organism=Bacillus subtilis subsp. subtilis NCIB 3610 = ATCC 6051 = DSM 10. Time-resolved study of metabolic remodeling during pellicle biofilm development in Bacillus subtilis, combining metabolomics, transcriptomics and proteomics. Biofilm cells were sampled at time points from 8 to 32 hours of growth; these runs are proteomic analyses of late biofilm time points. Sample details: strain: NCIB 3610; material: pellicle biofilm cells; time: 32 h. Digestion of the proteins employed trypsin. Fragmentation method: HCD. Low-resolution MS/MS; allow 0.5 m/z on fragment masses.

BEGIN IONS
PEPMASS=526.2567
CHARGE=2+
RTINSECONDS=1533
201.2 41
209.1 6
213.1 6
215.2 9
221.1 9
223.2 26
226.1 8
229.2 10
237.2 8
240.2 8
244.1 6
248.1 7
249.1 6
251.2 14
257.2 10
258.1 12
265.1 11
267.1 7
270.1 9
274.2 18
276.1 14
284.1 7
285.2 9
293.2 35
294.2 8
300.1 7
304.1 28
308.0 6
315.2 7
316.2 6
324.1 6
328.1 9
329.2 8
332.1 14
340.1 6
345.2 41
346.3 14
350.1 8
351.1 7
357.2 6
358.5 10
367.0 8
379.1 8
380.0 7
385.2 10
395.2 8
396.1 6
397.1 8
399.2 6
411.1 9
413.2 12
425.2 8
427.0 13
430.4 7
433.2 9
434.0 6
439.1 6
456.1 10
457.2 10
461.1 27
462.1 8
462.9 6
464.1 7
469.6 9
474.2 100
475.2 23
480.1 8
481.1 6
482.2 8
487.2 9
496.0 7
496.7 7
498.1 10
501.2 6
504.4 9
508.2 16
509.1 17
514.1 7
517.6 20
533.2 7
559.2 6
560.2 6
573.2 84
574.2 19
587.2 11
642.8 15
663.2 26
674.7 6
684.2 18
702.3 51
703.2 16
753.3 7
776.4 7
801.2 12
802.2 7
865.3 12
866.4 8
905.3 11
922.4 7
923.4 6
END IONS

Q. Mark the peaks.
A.
274.2,y2+ +VR
345.2,y3+ +A
474.2,y4+ +E
573.2,y5+ +V
702.3,y6+ +E
865.3,y7+ +Y
433.2,y7++
922.4,y8+ +G
350.1,b3+ +EGY
332.1,b3-H2O+
461.1,b4-H2O+
560.2,b5-H2O+
462.1,b4-H2O+ M+1
475.2,y4+ M+1
574.2,y5+ M+1
703.2,y6+ M+1
866.4,y7+ M+1

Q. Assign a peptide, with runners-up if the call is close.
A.
- EGYEVEAVR - very strong

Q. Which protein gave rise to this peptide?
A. Bifunctional ligase/repressor BirA (birA, P0CI75), residues 47 to 55.

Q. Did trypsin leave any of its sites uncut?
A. The peptide contains none.

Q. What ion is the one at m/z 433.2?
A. m/z 433.2 is identified as y7++, representing the last 7 residues (YEVEAVR), charge 2+.